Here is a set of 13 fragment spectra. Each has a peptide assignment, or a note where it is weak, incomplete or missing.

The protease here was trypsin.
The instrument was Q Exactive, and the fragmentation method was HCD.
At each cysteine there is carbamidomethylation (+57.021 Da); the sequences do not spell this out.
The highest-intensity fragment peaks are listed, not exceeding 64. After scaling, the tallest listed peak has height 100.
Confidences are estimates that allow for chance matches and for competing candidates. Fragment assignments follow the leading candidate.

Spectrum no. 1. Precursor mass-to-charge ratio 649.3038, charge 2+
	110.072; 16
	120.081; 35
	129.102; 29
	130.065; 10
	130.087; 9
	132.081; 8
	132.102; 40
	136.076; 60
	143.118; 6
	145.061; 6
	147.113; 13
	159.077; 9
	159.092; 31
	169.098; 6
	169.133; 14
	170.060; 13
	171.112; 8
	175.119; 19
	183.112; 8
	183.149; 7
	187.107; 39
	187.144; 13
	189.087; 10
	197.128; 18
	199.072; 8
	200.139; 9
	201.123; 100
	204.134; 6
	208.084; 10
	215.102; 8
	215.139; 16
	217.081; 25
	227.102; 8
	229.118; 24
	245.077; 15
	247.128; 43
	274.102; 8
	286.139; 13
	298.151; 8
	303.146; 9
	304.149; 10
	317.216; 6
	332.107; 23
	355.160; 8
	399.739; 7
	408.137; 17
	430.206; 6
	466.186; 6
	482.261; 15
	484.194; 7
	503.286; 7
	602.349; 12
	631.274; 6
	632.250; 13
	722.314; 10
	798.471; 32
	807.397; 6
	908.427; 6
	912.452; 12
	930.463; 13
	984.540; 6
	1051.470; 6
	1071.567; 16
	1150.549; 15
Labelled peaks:
- 132.102: y1 +I
- 247.128: y2 +D
- 430.206: b3 +WKD
- 722.314: b5 +EY
- 1051.470: b8 +LSE
- 229.118: y2-H2O
- 298.151: b2-NH3
- 332.107: internal SED
- 408.137: internal DEY
- 136.076: immonium Y
- 159.092: immonium W
Top candidate: WKDEYLSEDI - probable
Monoisotopic mass: 1296.5874 Da; Cleavages seen: 4 of 9; Neutral mass: 1296.593 Da

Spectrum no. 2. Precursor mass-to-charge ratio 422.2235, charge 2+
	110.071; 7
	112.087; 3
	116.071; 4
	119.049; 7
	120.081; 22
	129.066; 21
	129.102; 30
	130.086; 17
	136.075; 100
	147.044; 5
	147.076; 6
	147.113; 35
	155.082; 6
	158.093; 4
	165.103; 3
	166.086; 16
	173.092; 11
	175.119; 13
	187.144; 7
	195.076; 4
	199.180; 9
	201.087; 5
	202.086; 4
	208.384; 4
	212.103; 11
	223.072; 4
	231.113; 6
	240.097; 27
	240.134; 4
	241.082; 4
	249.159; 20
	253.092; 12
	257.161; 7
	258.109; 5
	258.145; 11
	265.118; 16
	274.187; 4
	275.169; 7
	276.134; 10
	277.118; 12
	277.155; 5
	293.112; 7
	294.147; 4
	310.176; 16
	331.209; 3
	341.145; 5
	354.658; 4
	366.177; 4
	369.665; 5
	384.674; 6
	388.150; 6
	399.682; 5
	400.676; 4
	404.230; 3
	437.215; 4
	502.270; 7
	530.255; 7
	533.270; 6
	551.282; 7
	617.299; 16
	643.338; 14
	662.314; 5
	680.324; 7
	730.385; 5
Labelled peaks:
- 147.113: y1 +K
- 294.147: y2 +M(+15.99)
- 253.092: b2 +DH
- 366.177: b3 +L
- 437.215: b4 +A
- 129.102: y1-H2O
- 130.086: y1-NH3
- 277.118: y2-NH3
- 110.071: immonium H
Top candidate: DHLALM(+15.99)K - probable
Monoisotopic mass: 842.4320 Da; Cleavages seen: 5 of 6; Neutral mass: 842.432 Da

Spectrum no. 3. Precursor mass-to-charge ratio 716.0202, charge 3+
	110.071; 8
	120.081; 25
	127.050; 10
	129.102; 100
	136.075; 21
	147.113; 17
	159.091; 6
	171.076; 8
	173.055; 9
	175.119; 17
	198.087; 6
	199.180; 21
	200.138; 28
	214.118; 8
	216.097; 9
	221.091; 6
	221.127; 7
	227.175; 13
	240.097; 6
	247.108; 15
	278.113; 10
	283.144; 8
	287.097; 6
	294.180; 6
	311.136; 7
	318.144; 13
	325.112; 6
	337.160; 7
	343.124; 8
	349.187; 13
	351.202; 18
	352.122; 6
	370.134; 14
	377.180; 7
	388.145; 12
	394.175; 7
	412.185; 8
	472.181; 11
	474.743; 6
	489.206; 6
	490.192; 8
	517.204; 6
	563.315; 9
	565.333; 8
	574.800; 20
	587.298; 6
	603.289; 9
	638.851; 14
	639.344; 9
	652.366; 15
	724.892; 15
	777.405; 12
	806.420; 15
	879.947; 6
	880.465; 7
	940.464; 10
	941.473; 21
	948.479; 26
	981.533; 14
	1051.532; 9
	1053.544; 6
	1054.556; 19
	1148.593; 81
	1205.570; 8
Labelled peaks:
- 147.113: y1 +K
- 294.180: y2 +F
- 351.202: y3 +G
- 565.333: y5 +TI
- 652.366: y6 +S
- 1051.532: y10
- 1148.593: y11 +P
- 574.800: y11^2
- 638.851: y12^2 +K
- 724.892: y14^2 +TA
- 806.420: y15^2 +Y
- 879.947: y16^2 +F
- 173.055: b2 +GD
- 287.097: b3 +N
- 388.145: b4 +T
- 129.102: y1-H2O
- 370.134: b4-H2O
- 517.204: b5-H2O
- 394.175: internal TFY-H2O
- 412.185: internal TFY
- 120.081: immonium F
- 136.075: immonium Y
Top candidate: GDNTFYTAKPGDNLSTIGFK - confident
Monoisotopic mass: 2145.0378 Da; Cleavages seen: 13 of 19; Neutral mass: 2145.039 Da

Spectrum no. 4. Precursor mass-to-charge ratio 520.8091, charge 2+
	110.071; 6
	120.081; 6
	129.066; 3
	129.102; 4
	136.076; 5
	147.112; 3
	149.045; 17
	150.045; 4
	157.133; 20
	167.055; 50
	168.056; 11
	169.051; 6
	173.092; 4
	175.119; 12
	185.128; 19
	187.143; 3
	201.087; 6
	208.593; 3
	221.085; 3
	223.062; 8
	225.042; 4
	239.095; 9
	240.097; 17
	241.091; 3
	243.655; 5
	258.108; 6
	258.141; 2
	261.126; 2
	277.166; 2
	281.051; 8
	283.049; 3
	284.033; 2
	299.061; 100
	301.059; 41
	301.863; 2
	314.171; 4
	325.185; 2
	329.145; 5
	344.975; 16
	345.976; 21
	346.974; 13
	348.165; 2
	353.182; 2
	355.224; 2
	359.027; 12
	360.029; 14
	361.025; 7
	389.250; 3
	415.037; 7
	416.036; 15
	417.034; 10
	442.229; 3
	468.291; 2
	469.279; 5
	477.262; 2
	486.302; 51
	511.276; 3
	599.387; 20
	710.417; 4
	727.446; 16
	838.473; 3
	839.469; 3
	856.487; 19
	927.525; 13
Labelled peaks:
- 175.119: y1 +R
- 389.250: y3 +TL
- 486.302: y4 +P
- 243.655: y4^2
- 599.387: y5 +L
- 727.446: y6 +Q
- 856.487: y7 +E
- 927.525: y8 +A
- 185.128: b2 +LA
- 314.171: b3 +E
- 442.229: b4 +Q
- 468.291: y4-H2O
- 469.279: y4-NH3
- 710.417: y6-NH3
- 355.224: y6-H2O^2
- 838.473: y7-H2O
- 157.133: a2
- 329.145: internal AEQ
- 839.469: y7-H2O 13C
Top candidate: LAEQLPTLR - confident
Monoisotopic mass: 1039.6026 Da; Cleavages seen: 7 of 8; Neutral mass: 1039.604 Da

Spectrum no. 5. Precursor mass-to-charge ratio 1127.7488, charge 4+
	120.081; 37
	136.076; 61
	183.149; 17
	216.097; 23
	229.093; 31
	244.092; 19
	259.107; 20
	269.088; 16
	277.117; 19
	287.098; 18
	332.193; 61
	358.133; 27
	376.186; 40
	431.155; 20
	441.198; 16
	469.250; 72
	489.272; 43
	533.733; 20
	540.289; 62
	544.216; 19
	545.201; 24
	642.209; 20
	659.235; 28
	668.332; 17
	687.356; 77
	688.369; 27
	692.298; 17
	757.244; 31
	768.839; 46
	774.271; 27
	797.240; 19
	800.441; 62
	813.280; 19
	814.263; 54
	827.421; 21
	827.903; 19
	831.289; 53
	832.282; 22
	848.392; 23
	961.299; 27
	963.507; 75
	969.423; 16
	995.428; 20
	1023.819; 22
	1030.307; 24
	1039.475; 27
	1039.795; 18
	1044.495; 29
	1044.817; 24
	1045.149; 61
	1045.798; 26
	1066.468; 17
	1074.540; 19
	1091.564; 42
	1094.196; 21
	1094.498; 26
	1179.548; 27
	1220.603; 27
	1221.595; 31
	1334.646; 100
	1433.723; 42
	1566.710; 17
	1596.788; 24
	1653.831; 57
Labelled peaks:
- 332.193: y4
- 469.250: y5 +H
- 540.289: y6 +A
- 687.356: y7 +F
- 800.441: y8 +L
- 963.507: y9 +Y
- 1091.564: y10 +Q
- 1220.603: y11 +E
- 1334.646: y12 +N
- 1433.723: y13 +V
- 1596.788: y14 +Y
- 1566.710: y28^2
- 1044.817: y28^3
- 1074.540: y10-NH3
- 259.107: b2-NH3
- 431.155: b4-NH3
- 544.216: b5-H2O
- 545.201: b5-NH3
- 659.235: b6-NH3
- 774.271: b7-NH3
- 831.289: b8-NH3
- 216.097: internal NE-CO
- 229.093: internal NN
- 244.092: internal NE
- 287.098: internal GDN
- 358.133: internal NNE
- 441.198: internal PIDD
- 692.298: internal PIDDNH
- 120.081: immonium F
- 136.076: immonium Y
- 1045.149: y28^3 13C
Top candidate: QFGDNNDGM(+15.99)SFFPIDDNHGVM(+15.99)AINNEYVNEQYLFAHGGAK - probable
Monoisotopic mass: 4506.9546 Da; Cleavages seen: 12 of 39; Neutral mass: 4506.966 Da

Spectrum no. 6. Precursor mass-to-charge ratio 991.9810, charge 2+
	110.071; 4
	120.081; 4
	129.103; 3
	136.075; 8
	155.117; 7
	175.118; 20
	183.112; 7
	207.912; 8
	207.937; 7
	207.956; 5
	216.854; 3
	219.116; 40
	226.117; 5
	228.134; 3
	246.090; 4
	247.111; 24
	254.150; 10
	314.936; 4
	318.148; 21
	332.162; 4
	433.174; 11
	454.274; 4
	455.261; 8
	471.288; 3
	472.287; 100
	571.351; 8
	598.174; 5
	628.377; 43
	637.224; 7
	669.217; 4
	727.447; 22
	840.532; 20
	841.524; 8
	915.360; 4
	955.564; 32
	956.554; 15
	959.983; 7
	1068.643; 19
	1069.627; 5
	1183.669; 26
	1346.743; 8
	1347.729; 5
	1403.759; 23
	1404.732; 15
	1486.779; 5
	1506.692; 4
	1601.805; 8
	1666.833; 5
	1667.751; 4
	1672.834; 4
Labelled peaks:
- 175.118: y1 +R
- 472.287: y4 +PTV
- 571.351: y5 +V
- 628.377: y6 +G
- 727.447: y7 +V
- 840.532: y8 +I
- 955.564: y9 +D
- 1068.643: y10 +I
- 1183.669: y11 +D
- 1346.743: y12 +Y
- 1403.759: y13 +G
- 247.111: b2 +M(+15.99)V
- 318.148: b3 +A
- 433.174: b4 +D
- 637.224: b6 +M(+15.99)G
- 454.274: y4-H2O
- 455.261: y4-NH3
- 1486.779: y14-CH4SO
- 1601.805: y15-CH4SO
- 183.112: b2-CH4SO
- 254.150: b3-CH4SO
- 219.116: a2
- 959.983: precursor-CH4SO^2
- 136.075: immonium Y
Top candidate: M(+15.99)VADM(+15.99)GYDIDIVGVPTVR - confident
Monoisotopic mass: 1981.9489 Da; Cleavages seen: 14 of 17; Neutral mass: 1981.947 Da

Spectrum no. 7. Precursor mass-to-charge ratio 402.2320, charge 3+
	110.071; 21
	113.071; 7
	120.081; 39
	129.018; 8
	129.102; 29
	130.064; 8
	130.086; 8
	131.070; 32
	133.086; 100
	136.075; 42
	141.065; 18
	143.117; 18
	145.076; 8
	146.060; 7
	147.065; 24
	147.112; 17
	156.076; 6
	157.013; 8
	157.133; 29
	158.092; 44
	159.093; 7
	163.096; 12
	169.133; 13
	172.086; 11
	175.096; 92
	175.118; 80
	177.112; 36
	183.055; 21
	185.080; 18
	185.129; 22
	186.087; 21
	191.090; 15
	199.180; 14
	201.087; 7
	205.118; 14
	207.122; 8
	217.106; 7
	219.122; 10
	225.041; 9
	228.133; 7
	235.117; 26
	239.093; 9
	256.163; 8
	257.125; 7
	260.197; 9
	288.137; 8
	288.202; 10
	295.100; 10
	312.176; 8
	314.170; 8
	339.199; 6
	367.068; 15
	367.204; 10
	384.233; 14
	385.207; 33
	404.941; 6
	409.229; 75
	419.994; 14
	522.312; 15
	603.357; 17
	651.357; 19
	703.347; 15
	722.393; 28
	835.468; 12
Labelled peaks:
- 175.118: y1 +R
- 312.176: y2 +H
- 409.229: y3 +P
- 205.118: y3^2
- 522.312: y4 +I
- 651.357: y5 +E
- 722.393: y6 +A
- 835.468: y7 +L
- 186.087: b2 +NA
- 257.125: b3 +A
- 158.092: a2
- 256.163: internal AAL
- 314.170: internal LAE
- 110.071: immonium H
Top candidate: NAALLAEIPHR - confident
Monoisotopic mass: 1203.6724 Da; Cleavages seen: 9 of 10; Neutral mass: 1203.674 Da

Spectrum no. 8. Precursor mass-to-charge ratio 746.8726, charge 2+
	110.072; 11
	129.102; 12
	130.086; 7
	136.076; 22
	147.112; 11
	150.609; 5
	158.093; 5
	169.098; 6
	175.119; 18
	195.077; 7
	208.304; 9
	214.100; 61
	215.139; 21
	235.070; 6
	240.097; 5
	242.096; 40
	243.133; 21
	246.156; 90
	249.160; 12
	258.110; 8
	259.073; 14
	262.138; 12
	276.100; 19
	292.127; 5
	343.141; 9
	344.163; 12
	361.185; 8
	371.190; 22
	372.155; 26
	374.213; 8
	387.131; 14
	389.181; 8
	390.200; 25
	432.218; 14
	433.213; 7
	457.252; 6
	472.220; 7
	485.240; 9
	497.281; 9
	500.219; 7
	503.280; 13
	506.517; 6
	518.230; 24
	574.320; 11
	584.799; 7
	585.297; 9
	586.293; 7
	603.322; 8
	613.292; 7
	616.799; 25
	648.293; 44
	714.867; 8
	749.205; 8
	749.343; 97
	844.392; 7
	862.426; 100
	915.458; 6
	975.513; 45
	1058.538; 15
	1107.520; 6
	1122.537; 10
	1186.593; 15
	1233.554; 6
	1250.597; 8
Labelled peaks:
- 175.119: y1 +R
- 246.156: y2 +A
- 361.185: y3 +D
- 432.218: y4 +A
- 648.293: y6 +SE
- 749.343: y7 +T
- 862.426: y8 +L
- 975.513: y9 +I
- 1122.537: y10 +M(+15.99)
- 1250.597: y11 +Q
- 243.133: b2 +LE
- 371.190: b3 +Q
- 518.230: b4 +M(+15.99)
- 158.093: y1-NH3
- 616.799: y11-H2O^2
- 500.219: b4-H2O
- 613.292: b5-H2O
- 915.458: b8-NH3
- 215.139: a2
- 714.867: precursor-CH4SO^2
- 240.097: internal EQ-H2O
- 258.110: internal EQ
- 276.100: internal QM(+15.99)
- 374.213: internal M(+15.99)IL
- 389.181: internal QM(+15.99)I
Top candidate: LEQM(+15.99)ILTSEADAR - confident
Monoisotopic mass: 1491.7239 Da; Cleavages seen: 10 of 12; Neutral mass: 1491.731 Da

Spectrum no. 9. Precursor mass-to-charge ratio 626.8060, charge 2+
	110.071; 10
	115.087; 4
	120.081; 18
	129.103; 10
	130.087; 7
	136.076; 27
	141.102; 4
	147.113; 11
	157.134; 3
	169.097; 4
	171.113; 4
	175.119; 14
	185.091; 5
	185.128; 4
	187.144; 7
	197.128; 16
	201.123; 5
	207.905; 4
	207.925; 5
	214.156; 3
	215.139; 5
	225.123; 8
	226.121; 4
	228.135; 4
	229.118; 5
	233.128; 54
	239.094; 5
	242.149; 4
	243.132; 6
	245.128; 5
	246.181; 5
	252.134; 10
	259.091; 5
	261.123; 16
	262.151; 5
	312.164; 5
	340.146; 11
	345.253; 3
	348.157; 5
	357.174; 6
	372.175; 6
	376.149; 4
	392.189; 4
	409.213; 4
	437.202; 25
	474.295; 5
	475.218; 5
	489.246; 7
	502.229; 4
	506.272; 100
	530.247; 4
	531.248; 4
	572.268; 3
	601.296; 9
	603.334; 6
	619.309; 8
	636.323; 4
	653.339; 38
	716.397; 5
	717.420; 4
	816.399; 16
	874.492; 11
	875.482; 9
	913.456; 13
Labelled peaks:
- 175.119: y1 +R
- 262.151: y2 +S
- 409.213: y3 +F
- 506.272: y4 +P
- 653.339: y5 +F
- 816.399: y6 +Y
- 913.456: y7 +P
- 225.123: b2 +(-17.03)-QL
- 340.146: b3 +D
- 437.202: b4 +P
- 245.128: y2-NH3
- 392.189: y3-NH3
- 489.246: y4-NH3
- 636.323: y5-NH3
- 197.128: a2
- 201.123: internal LD-CO
- 229.118: internal LD
- 233.128: internal PY-CO
- 261.123: internal PY
- 376.149: internal DPY
- 120.081: immonium F
- 136.076: immonium Y
Top candidate: (-17.03)-QLDPYFPFSR - confident
Monoisotopic mass: 1251.5924 Da; Cleavages seen: 8 of 9; Neutral mass: 1251.597 Da

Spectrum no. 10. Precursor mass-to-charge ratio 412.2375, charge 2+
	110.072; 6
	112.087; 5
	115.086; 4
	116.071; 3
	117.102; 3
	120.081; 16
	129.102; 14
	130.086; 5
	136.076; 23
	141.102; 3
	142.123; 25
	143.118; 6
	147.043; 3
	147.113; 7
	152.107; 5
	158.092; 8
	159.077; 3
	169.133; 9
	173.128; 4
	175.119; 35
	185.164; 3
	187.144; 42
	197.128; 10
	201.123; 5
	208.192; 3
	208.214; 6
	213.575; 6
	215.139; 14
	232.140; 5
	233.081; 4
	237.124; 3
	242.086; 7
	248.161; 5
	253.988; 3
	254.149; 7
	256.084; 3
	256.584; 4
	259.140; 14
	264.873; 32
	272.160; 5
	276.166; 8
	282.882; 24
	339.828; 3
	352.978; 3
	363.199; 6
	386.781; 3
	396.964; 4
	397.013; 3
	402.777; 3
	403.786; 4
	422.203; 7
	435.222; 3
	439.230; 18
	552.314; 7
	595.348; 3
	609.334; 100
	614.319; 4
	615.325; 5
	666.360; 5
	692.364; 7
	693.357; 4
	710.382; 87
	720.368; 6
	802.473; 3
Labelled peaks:
- 175.119: y1 +R
- 276.166: y2 +T
- 439.230: y3 +Y
- 552.314: y4 +L
- 609.334: y5 +G
- 710.382: y6 +T
- 215.139: b2 +IT
- 272.160: b3 +G
- 158.092: y1-NH3
- 259.140: y2-NH3
- 422.203: y3-NH3
- 693.357: y6-NH3
- 197.128: b2-H2O
- 254.149: b3-H2O
- 187.144: a2
- 159.077: internal TG
- 435.222: internal TGLY
- 112.087: immonium R-NH3
- 136.076: immonium Y
Top candidate: ITGLYTR - likely / LTGIYTR - unlikely
The I/L forms fit the peaks equally well.
Neutral mass: 822.460 Da

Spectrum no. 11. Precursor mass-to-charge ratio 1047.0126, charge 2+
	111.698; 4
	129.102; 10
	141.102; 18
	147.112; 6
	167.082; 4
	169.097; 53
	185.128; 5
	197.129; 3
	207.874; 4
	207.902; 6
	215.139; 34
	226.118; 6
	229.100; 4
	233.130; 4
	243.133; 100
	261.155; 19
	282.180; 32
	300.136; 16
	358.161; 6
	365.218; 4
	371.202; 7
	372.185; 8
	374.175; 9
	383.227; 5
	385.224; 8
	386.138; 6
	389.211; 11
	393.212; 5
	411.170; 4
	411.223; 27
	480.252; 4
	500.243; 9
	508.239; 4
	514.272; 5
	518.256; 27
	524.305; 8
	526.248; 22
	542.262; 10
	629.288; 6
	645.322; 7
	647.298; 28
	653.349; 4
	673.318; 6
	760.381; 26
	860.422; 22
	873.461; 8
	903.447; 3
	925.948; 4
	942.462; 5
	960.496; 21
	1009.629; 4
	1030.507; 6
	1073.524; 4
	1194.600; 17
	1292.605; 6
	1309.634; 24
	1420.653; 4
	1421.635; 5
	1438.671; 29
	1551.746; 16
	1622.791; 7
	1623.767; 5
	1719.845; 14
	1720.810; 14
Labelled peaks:
- 147.112: y1 +K
- 261.155: y2 +N
- 389.211: y3 +Q
- 518.256: y4 +E
- 647.298: y5 +E
- 760.381: y6 +L
- 873.461: y7 +L
- 960.496: y8 +S
- 1194.600: y10 +FS
- 1309.634: y11 +D
- 1438.671: y12 +E
- 1551.746: y13 +L
- 1622.791: y14 +A
- 1719.845: y15 +P
- 860.422: y15^2
- 925.948: y16^2 +M
- 243.133: b2 +LE
- 374.175: b3 +M
- 542.262: b5 +PA
- 129.102: y1-H2O
- 371.202: y3-H2O
- 372.185: y3-NH3
- 500.243: y4-H2O
- 629.288: y5-H2O
- 1030.507: y9-NH3
- 1292.605: y11-NH3
- 1420.653: y12-H2O
- 1421.635: y12-NH3
- 215.139: a2
- 514.272: a5
- 141.102: internal PA-CO
- 169.097: internal PA
- 185.128: internal AL
- 229.100: internal MP
- 282.180: internal PAL
- 300.136: internal MPA
- 358.161: internal LED
- 411.223: internal PALE
- 526.248: internal PALED
- 673.318: internal PALEDF
Top candidate: LEMPALEDFSSLLEEQNK - confident
Monoisotopic mass: 2092.0034 Da; Cleavages seen: 15 of 17; Neutral mass: 2092.011 Da

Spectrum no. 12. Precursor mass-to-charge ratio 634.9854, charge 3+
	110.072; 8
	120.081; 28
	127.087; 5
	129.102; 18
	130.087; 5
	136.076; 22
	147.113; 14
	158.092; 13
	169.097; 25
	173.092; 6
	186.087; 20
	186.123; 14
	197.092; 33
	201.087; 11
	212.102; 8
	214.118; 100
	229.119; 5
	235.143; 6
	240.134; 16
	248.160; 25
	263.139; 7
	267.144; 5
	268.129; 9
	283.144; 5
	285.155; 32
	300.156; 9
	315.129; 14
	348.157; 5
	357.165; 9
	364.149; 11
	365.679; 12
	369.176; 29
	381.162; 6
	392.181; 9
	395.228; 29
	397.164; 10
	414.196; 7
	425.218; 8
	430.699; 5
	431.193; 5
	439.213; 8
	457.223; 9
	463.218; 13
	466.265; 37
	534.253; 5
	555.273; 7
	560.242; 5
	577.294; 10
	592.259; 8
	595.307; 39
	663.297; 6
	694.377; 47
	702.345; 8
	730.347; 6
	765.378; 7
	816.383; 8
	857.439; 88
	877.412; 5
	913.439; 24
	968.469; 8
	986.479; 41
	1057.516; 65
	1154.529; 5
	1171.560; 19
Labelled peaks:
- 147.113: y1 +K
- 555.273: y5
- 702.345: y6 +F
- 816.383: y7 +N
- 913.439: y8 +P
- 457.223: y8^2
- 730.347: b6
- 365.679: b6^2
- 877.412: b7 +F
- 439.213: b7^2
- 129.102: y1-H2O
- 130.087: y1-NH3
- 357.165: b6-NH3^2
- 430.699: b7-NH3^2
- 110.072: immonium H
- 120.081: immonium F
- 136.076: immonium Y
Top candidate: KATYHEFLPNFSASYK - probable
Monoisotopic mass: 1901.9312 Da; Cleavages seen: 7 of 15; Neutral mass: 1901.934 Da

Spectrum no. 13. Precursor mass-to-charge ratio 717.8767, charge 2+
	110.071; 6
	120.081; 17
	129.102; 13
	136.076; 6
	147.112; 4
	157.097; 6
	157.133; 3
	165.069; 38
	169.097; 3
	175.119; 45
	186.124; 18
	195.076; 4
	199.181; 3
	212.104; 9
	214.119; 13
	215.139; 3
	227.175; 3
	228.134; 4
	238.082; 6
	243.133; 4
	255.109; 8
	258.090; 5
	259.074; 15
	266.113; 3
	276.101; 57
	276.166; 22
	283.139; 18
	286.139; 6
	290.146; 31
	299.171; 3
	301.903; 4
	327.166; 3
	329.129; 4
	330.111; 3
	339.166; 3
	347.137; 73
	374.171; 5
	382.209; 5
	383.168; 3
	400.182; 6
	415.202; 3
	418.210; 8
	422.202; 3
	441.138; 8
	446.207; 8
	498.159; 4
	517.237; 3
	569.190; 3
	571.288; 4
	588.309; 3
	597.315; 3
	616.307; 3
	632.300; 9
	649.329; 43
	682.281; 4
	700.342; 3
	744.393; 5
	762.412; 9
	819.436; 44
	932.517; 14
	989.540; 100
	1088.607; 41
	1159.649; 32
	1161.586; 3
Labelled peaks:
- 175.119: y1 +R
- 276.166: y2 +T
- 649.329: y5 +PFE
- 762.412: y6 +L
- 819.436: y7 +G
- 932.517: y8 +L
- 989.540: y9 +G
- 1088.607: y10 +V
- 1159.649: y11 +A
- 276.101: b2 +M(+15.99)Q
- 347.137: b3 +A
- 446.207: b4 +V
- 616.307: b6 +GL
- 632.300: y5-NH3
- 212.104: b2-CH4SO
- 258.090: b2-H2O
- 259.074: b2-NH3
- 283.139: b3-CH4SO
- 329.129: b3-H2O
- 330.111: b3-NH3
- 382.209: b4-CH4SO
- 418.210: a4
- 129.102: internal VG-CO
- 157.097: internal VG
- 228.134: internal AVG
- 299.171: internal QAV
- 374.171: internal PFE
- 120.081: immonium F
Top candidate: M(+15.99)QAVGLGLPFETR - confident
Monoisotopic mass: 1433.7337 Da; Cleavages seen: 9 of 12; Neutral mass: 1433.739 Da